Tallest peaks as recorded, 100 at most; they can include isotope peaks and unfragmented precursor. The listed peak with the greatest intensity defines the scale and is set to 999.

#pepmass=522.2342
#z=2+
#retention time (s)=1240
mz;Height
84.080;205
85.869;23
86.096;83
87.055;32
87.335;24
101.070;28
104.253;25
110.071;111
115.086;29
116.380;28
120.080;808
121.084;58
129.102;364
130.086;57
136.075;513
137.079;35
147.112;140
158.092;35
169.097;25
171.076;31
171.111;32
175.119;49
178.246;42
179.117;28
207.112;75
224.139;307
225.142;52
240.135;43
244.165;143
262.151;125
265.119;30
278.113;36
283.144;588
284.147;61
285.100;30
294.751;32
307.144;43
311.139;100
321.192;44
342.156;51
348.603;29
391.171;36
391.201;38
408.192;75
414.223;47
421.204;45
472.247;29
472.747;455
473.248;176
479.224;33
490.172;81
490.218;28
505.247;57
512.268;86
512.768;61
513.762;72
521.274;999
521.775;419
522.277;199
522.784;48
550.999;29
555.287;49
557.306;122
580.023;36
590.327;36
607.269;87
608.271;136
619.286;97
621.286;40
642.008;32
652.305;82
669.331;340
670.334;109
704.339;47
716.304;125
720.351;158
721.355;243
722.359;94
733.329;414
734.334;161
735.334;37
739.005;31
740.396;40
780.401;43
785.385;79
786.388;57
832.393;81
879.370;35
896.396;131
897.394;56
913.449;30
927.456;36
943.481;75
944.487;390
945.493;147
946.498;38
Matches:
  FYNNNM[Oxidation]PK (confidence 99%)
Formula: C46H66N12O14S | Explained intensity: 43% | Peptide ends: one end was not made by the enzyme | Order not shown by the fragments: none
Ions assigned: 147.11 y1, 244.17 y2, 391.20 y3, 505.25 y4, 619.29 y5, 733.33 y6, 896.40 y7, 311.14 b2, 129.10 y1-H2O, 130.09 y1-NH3, 555.29 y5-CH4SO, 669.33 y6-CH4SO, 716.30 y6-NH3, 832.39 y7-CH4SO, 879.37 y7-NH3, 283.14 a2, 490.17 int NNNM[Oxidation], 84.08 immonium K-NH3, 87.06 immonium N, 120.08 immonium F, 136.08 immonium Y, 121.08 immonium F isotope, 137.08 immonium Y isotope, 284.15 a2 isotope, 670.33 y6-CH4SO isotope, 734.33 y6 isotope, 735.33 y6 2nd isotope, 897.39 y7 isotope

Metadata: The sample was sourced from Prevotella intermedia ATCC 25611 = DSM 20706. Conditions of this sample: strain: ATCC 25611. Protease for the digest: trypsin. Analysis was carried out on Orbitrap Fusion Lumos.